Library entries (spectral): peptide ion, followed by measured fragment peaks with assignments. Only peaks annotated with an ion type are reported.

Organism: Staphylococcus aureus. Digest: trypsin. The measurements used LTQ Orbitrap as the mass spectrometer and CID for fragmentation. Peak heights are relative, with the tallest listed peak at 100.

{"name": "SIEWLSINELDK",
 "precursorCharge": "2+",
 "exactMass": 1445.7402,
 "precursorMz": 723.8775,
 "MZ": [262.140, 330.166, 498.235, 516.246, 611.320, 618.310, 623.820, 629.329, 731.392, 811.438, 818.425, 829.449, 830.459, 931.510, 1117.585, 1167.605, 1185.623, 1246.636],
 "int": [6.6, 7.4, 11.2, 18.4, 22.3, 46.3, 24.6, 35.9, 9.4, 19.4, 100.0, 7.7, 7.9, 43.1, 27.1, 10.4, 7.6, 19.5],
 "assignment": ["y2", "b3", "b4-H2O", "b4", "b5-H2O", "y5", "y10^2+", "b5", "y6", "b7-H2O", "y7", "b7", "b7 13C", "y8", "y9", "b10-H2O", "b10", "y10"]}
Est. probability: 99%

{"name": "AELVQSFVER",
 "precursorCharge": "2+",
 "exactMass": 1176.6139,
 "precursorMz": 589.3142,
 "MZ": [201.087, 304.162, 314.172, 385.245, 403.231, 413.240, 480.270, 489.275, 541.300, 550.297, 580.311, 637.331, 765.390, 775.397, 864.457, 874.469, 977.542, 1003.509],
 "int": [14.3, 12.2, 28.0, 12.6, 11.7, 31.2, 4.4, 39.8, 19.4, 11.5, 8.0, 55.9, 100.0, 8.1, 41.5, 6.2, 22.0, 6.4],
 "assignment": ["b2", "y2", "b3", "a4", "y3", "b4", "y8-H2O^2+", "y8^2+", "b5", "y4", "precursor-H2O^2+", "y5", "y6", "b7", "y7", "b8", "y8", "b9"]}
Est. probability: 99%

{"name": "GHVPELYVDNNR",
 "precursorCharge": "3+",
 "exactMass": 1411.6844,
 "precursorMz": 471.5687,
 "MZ": [309.154, 317.171, 390.687, 398.703, 403.207, 447.227, 448.238, 505.752, 518.232, 520.250, 600.274, 617.301, 619.797, 633.335, 780.361, 796.401],
 "int": [40.5, 7.7, 21.5, 70.8, 9.8, 6.5, 100.0, 13.8, 79.4, 5.0, 5.9, 41.0, 4.9, 28.5, 5.8, 28.1],
 "assignment": ["y5^2+", "b6^2+", "y6^2+", "b7^2+", "y3", "y7^2+", "b8^2+", "b9^2+", "y4", "b5", "y5-NH3", "y5", "b11^2+", "b6", "y6", "b7"]}
Est. probability: 99%

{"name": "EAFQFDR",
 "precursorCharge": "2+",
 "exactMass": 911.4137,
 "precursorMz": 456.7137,
 "MZ": [175.119, 283.140, 290.146, 330.145, 347.172, 356.675, 437.215, 447.710, 548.247, 565.274, 605.273, 712.343, 720.299],
 "int": [2.6, 5.4, 24.2, 18.5, 5.3, 24.4, 78.1, 100.0, 4.5, 19.9, 18.0, 10.3, 4.6],
 "assignment": ["y1", "y4^2+", "y2", "b3-H2O", "int AFQ", "y5^2+", "y3", "precursor-H2O^2+", "y4-NH3", "y4", "b5-H2O", "y5", "b6-H2O"]}
Est. probability: 99%

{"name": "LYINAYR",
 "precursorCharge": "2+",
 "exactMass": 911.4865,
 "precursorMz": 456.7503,
 "MZ": [136.076, 249.160, 277.155, 318.677, 338.183, 390.239, 400.209, 409.220, 448.240, 504.282, 523.263, 558.293, 575.320, 636.347, 738.383, 799.410],
 "int": [2.7, 33.6, 36.5, 2.2, 5.0, 7.9, 1.9, 5.0, 3.7, 1.6, 27.6, 1.6, 1.8, 100.0, 1.2, 6.6],
 "assignment": ["imm(Y)", "a2", "b2", "y5^2+", "y2", "b3", "y6^2+", "y3", "precursor-NH3^2+", "b4", "y4", "b5-NH3", "b5", "y5", "b6", "y6"]}
Est. probability: 99%